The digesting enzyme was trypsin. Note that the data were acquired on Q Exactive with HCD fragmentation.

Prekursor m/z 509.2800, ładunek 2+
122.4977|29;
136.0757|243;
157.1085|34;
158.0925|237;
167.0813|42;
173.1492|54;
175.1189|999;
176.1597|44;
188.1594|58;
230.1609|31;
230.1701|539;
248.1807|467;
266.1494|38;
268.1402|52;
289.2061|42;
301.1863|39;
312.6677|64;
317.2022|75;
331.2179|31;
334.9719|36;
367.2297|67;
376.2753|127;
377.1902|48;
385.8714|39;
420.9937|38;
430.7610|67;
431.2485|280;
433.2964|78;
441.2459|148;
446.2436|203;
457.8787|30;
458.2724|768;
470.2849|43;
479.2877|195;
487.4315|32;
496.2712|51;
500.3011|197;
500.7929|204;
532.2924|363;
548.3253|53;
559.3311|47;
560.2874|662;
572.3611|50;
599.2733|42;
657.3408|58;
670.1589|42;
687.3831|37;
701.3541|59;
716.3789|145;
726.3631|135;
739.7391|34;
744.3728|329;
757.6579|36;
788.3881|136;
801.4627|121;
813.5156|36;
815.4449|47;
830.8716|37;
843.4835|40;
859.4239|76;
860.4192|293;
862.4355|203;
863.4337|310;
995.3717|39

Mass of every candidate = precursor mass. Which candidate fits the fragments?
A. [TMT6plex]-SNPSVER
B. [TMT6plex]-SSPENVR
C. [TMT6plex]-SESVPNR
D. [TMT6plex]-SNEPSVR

D

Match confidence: secure
What each peak is: 157.1085 y1-H2O, 158.0925 y1-NH3, 175.1189 y1, 230.1701 intact tag, 289.2061 a1, 317.2022 b1, 431.2485 b2, 441.2459 y4-NH3, 458.2724 y4, 532.2924 a3, 560.2874 b3, 657.3408 b4, 701.3541 y6, 716.3789 a5, 726.3631 b5-H2O, 744.3728 b5
Probably co-isolated: [TMT6plex]-TDLAGRR/2 at m/z 509.30, with 331.2179 y2, 446.2436 b2, 559.3311 b3, 572.3611 y5, 687.3831 b5, 843.4835 b6